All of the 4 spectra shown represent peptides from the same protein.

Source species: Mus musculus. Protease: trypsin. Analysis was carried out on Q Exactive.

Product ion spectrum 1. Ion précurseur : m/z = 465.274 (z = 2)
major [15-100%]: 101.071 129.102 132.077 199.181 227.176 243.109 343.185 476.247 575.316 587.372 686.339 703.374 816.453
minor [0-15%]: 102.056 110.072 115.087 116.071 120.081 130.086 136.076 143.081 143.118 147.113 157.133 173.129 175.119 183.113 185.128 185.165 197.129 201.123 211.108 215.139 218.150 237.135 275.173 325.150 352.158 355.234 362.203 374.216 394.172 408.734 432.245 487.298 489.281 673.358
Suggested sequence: LLQVNSGAK
Estimated confidence: 99%
Ions assigned: [(101.07, "Imm-Q"), (129.10, "y_1-H2O"), (130.09, "y_1-NH3"), (147.11, "y_1"), (199.18, "a_2"), (201.12, "y_2-NH3"), (218.15, "y_2"), (227.18, "b_2"), (275.17, "y_3"), (343.19, "y_7-H2O²⁺"), (355.23, "b_3"), (362.20, "y_4"), (408.73, "y_8²⁺"), (476.25, "y_5"), (575.32, "y_6"), (703.37, "y_7"), (816.45, "y_8")]

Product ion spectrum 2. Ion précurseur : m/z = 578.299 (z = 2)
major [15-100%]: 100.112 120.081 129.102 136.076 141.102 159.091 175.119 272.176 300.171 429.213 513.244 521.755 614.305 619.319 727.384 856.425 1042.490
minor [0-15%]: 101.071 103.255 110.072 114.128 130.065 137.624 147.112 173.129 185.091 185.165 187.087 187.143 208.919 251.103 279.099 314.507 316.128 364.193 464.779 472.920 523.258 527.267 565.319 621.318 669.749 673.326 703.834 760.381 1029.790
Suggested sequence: IWELSSQHR
Estimated confidence: 99%
Ions assigned: [(101.07, "Imm-Q"), (110.07, "Imm-H"), (159.09, "Imm-W"), (175.12, "y_1"), (272.18, "a_2"), (300.17, "b_2"), (316.13, "WE internal"), (364.19, "y_6²⁺"), (429.21, "b_3"), (513.24, "y_8-NH3²⁺"), (521.76, "y_8²⁺"), (527.27, "y_4"), (614.31, "y_5"), (727.38, "y_6"), (856.43, "y_7")]

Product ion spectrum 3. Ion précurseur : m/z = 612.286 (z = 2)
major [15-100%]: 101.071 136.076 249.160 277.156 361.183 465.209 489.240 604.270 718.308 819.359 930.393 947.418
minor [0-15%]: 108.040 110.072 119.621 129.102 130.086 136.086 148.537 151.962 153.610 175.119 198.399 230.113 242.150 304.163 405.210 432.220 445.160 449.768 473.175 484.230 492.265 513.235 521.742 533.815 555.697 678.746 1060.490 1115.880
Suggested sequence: YLQTNDGAGER
Estimated confidence: 99%
Ions assigned: [(101.07, "Imm-Q"), (136.08, "Imm-Y"), (175.12, "y_1"), (230.11, "QT internal"), (242.15, "LQ internal"), (249.16, "a_2"), (277.16, "b_2"), (304.16, "y_2"), (361.18, "y_3"), (405.21, "b_3"), (432.22, "y_4"), (465.21, "y_9-H2O²⁺"), (489.24, "y_5"), (521.74, "y_10-H2O²⁺"), (604.27, "y_6"), (718.31, "y_7"), (819.36, "y_8"), (930.39, "y_9-NH3"), (947.42, "y_9"), (1060.49, "y_10")]

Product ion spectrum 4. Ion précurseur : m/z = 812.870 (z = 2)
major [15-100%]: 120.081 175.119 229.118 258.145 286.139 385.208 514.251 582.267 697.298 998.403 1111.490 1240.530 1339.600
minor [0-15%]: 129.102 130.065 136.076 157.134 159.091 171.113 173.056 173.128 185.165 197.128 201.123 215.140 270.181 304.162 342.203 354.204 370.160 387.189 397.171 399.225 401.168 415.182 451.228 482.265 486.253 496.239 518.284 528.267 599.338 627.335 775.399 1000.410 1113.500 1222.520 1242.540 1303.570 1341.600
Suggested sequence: DGIVELWDDMFER
Estimated confidence: 99%
Ions assigned: [(120.08, "Imm-F"), (159.09, "Imm-W"), (171.11, "GI internal"), (173.06, "b_2"), (175.12, "y_1"), (201.12, "VE-CO internal"), (229.12, "VE internal"), (258.15, "a_3"), (270.18, "GIV internal"), (286.14, "b_3"), (304.16, "y_2"), (342.20, "IVE internal"), (385.21, "b_4"), (399.23, "GIVE internal"), (451.23, "y_3"), (486.25, "a_5"), (496.24, "b_5-H2O"), (514.25, "b_5"), (582.27, "y_4"), (599.34, "a_6"), (627.34, "b_6"), (697.30, "y_5"), (998.40, "y_7"), (1111.49, "y_8"), (1222.52, "y_9-H2O"), (1240.53, "y_9"), (1303.57, "b_11-H2O"), (1339.60, "y_10")]

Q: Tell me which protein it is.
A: Echinoderm microtubule-associated protein-like 6 (Eml6, Q5SQM0).